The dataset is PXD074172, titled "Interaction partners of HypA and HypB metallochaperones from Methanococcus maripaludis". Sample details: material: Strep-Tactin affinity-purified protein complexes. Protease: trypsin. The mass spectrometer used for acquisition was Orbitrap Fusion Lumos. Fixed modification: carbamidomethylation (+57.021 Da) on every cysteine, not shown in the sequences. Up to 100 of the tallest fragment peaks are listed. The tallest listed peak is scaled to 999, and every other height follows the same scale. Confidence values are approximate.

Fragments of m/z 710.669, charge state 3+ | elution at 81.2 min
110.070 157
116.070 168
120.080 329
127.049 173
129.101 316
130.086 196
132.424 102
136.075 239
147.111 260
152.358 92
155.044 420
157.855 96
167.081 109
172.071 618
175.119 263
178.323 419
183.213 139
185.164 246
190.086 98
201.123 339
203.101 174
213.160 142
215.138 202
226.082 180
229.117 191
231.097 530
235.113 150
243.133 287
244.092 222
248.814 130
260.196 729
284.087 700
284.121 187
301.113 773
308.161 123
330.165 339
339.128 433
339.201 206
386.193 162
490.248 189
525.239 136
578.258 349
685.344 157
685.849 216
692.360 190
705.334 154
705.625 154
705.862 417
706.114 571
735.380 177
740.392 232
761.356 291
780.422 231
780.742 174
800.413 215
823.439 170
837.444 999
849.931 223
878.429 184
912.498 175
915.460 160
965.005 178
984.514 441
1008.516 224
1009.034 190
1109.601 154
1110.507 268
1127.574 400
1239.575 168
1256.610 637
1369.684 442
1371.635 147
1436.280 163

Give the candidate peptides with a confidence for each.
GNEMTEVIEE(me)FPHLDDIK [0.85]; or GNEMTEVIE(me)EFPHLDDIK [0.05]
Localization is not certain.

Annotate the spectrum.
y1+ (147.11), y2+ (260.20), y4+ (490.25), y6+ (740.39), y7+ (837.44), y8+ (984.51), y9+ (1127.57), y10+ (1256.61), y11+ (1369.68), y11++ (685.34), y14++ (849.93), y15++ (915.46), b2+ (172.07), b3+ (301.11), y1-H2O+ (129.10), y1-NH3+ (130.09), y10-NH3+ (1239.58), b2-NH3+ (155.04), b3-NH3+ (284.09), int. VI-CO (185.16), int. EV-CO (201.12), int. TE-CO (203.10), int. VI (213.16), int. IE-CO (215.14), int. NE-H2O (226.08), int. EV (229.12), int. TE (231.10), int. IE (243.13), int. NE (244.09), int. TEV (330.17), int. IEE(me) (386.19), int. PHLDD (578.26), imm(H) (110.07), imm(F) (120.08), y11++ isotope (685.85)

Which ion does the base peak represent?
The annotation at m/z 837.444 is y7+, which stands for the last 7 residues (PHLDDIK), charge 1+.